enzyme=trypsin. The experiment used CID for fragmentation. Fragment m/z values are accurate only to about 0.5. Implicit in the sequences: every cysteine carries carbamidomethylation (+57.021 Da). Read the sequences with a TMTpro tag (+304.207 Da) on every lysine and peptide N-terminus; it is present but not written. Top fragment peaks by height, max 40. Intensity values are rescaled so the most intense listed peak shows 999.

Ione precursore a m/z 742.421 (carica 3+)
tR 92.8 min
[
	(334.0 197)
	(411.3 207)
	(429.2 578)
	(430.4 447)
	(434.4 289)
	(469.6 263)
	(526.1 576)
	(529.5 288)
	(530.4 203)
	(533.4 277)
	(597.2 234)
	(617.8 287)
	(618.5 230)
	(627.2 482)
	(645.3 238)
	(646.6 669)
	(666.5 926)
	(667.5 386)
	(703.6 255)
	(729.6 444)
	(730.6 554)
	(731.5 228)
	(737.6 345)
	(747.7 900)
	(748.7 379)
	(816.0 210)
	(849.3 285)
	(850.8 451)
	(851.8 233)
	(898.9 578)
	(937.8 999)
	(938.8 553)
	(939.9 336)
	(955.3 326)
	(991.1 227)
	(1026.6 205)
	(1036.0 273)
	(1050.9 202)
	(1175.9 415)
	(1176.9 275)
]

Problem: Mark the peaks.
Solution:
430.4 → y4
529.5 → y5 +V
666.5 → y6 +H
334.0 → y6++
737.6 → y7 +A
850.8 → y8 +I
937.8 → y9 +S
469.6 → y9++
1050.9 → y10 +I
526.1 → y10++
627.2 → y12++ +SD
434.4 → b1 +E
533.4 → b2 +V
646.6 → b3 +L
747.7 → b4 +T
1175.9 → b8
645.3 → b9++ +I
849.3 → b13++
898.9 → b14++ +V
955.3 → b15++ +L
729.6 → b4-H2O
667.5 → y6 iso1
748.7 → b4 iso1
851.8 → y8 iso1
938.8 → y9 iso1
1176.9 → b8 iso1

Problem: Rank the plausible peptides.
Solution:
#1 EVLTPESDISIAHVLAAR, probability 99%

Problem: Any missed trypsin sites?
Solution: No missed sites.